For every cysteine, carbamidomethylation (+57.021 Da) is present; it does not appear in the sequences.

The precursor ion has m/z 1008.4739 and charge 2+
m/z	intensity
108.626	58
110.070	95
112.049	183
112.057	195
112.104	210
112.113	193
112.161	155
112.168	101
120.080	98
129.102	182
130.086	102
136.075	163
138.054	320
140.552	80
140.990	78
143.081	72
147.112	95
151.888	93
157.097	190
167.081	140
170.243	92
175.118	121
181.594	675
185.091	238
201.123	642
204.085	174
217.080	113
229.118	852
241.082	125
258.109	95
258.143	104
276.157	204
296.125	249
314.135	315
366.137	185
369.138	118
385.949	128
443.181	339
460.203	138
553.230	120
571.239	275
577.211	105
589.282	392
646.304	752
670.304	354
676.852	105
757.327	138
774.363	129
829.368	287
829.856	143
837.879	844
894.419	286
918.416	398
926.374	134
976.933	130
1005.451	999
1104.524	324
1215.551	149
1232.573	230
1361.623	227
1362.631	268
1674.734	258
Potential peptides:
  VELPSEEQVSGSQGPSEEK (prob. 99%)
Calculated mass: 2014.9331 Da
Precursor mass error: +0.1 ppm
Intensity explained: 69%
Backbone bonds with an ion: 12 of 18
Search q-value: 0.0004
From protein: A-kinase anchor protein 12 (AKAP12, Q02952)
Position in protein: 377-395
Protein's organism: Homo sapiens
Neutral mass: 2014.933 Da
Stretches of unproven order: V1-E2, P4-E6, G11-S12, P15-E17
Explained peaks:
108.626	58	n/a
110.070	95	n/a
112.049	183	n/a
112.057	195	n/a
112.104	210	n/a
112.113	193	n/a
112.161	155	n/a
112.168	101	n/a
120.080	98	n/a
129.102	182	y1-H2O
130.086	102	y1-NH3
136.075	163	n/a
138.054	320	n/a
140.552	80	n/a
140.990	78	n/a
143.081	72	n/a
147.112	95	y1
151.888	93	n/a
157.097	190	int PS-CO
167.081	140	int PS-H2O
170.243	92	n/a
175.118	121	n/a
181.594	675	n/a
185.091	238	int PS
201.123	642	a2
204.085	174	n/a
217.080	113	int SE
229.118	852	b2
241.082	125	n/a
258.109	95	int EQ
258.143	104	y2-H2O
276.157	204	y2
296.125	249	int PSE-H2O
314.135	315	int PSE
366.137	185	n/a
369.138	118	n/a
385.949	128	n/a
443.181	339	int PSEE
460.203	138	n/a
553.230	120	n/a
571.239	275	int PSEEQ
577.211	105	n/a
589.282	392	y5
646.304	752	y6
670.304	354	int PSEEQV
676.852	105	n/a
757.327	138	y7-NH3
774.363	129	y7
829.368	287	y16-NH3 2+
829.856	143	n/a
837.879	844	y16 2+
894.419	286	y17 2+
918.416	398	y9
926.374	134	n/a
976.933	130	n/a
1005.451	999	y10
1104.524	324	y11
1215.551	149	y12-NH3
1232.573	230	y12
1361.623	227	y13
1362.631	268	y13 iso1
1674.734	258	y16

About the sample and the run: Derived from Homo sapiens. Proteins were cut into peptides with trypsin. The instrument was Orbitrap Eclipse, and the fragmentation method was HCD.